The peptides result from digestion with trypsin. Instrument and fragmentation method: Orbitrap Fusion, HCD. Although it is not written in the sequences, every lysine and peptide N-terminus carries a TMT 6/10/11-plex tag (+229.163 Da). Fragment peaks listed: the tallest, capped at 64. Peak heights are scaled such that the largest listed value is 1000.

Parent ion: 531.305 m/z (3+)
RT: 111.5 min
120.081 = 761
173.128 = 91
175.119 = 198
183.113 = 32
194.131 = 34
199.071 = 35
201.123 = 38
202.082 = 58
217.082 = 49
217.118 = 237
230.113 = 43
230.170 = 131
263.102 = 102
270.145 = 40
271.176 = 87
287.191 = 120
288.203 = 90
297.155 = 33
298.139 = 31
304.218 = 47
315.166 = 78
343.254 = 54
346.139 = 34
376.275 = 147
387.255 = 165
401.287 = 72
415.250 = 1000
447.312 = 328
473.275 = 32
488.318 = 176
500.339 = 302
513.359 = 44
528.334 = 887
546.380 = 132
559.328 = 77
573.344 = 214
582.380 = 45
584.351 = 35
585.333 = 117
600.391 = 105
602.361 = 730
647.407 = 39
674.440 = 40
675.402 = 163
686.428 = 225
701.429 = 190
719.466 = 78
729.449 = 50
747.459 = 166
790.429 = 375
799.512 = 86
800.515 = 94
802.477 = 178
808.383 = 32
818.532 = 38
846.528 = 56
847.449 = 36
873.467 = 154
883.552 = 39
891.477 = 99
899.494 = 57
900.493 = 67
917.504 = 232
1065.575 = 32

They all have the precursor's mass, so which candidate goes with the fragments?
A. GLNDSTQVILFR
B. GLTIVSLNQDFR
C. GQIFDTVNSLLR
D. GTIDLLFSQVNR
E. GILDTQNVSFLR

C, that is, GQIFDTVNSLLR.

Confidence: 0.99
Interpreted peaks: 175.119: y1; 288.203: y2; 401.287: y3; 488.318: y4; 602.361: y5; 701.429: y6; 802.477: y7; 917.504: y8; 287.191: b1; 415.250: b2; 528.334: b3; 675.402: b4; 790.429: b5; 891.477: b6; 271.176: y2-NH3; 584.351: y5-H2O; 585.333: y5-NH3; 899.494: y8-H2O; 873.467: b6-H2O; 387.255: a2; 500.339: a3; 647.407: a4; 173.128: int TV-CO; 183.113: int TV-H2O; 199.071: int DT-H2O; 201.123: int TV; 202.082: int NS; 217.082: int DT; 263.102: int FD; 297.155: int TVN-H2O; 315.166: int TVN; 120.081: imm. F; 230.170: intact tag